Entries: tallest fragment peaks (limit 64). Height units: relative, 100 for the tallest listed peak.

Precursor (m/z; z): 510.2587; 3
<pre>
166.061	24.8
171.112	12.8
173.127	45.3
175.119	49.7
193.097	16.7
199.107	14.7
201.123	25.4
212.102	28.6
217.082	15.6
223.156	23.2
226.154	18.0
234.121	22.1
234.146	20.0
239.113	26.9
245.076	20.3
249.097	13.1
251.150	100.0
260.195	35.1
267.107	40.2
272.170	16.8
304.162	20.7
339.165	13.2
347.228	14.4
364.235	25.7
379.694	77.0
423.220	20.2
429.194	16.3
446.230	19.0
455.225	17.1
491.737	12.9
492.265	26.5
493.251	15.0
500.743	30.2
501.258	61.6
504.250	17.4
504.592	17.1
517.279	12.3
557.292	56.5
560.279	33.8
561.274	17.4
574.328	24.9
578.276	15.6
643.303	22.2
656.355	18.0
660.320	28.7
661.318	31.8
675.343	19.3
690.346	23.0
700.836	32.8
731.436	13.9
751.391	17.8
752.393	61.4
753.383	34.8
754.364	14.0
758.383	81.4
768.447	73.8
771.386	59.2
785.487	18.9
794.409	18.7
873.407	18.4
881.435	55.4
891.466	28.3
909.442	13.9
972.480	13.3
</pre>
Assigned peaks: 423.220 [y3], 560.279 [y4], 661.318 [y5], 758.383 [y6], 379.694 [y6++], 873.407 [y7], 972.480 [y8], 700.836 [y12++], 226.154 [b2], 557.292 [b5], 656.355 [b6], 771.386 [b7], 643.303 [y11-H2O++], 753.383 [b7-H2O], 754.364 [b7-NH3], 504.250 [prec-H2O+++], 429.194 [PTTE internal]
First choice: KPTTEVDPTHFEK
Est. probability: 0.99
Modified residues: none
Chemical formula: C68H105N17O23
Precursor mass error: -1.7 ppm
Matched intensity: 31%
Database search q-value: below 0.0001
From protein: Tyrosine-protein kinase (Jak1, A0A8C2LLJ5)
Precursor neutral mass: 1527.754 Da
Order taken from the database: T3-E5, F11-K13

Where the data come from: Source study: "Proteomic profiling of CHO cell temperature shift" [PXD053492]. Organism(s): Cricetulus griseus. The sample: strain: CHO-K1 (monoclonal antibody producing); material: cells; medium: SFM-II; treatment: temperature shift to 31 °C. The proteins underwent trypsin digestion. Acquisition details: instrument Orbitrap Eclipse, fragmentation HCD.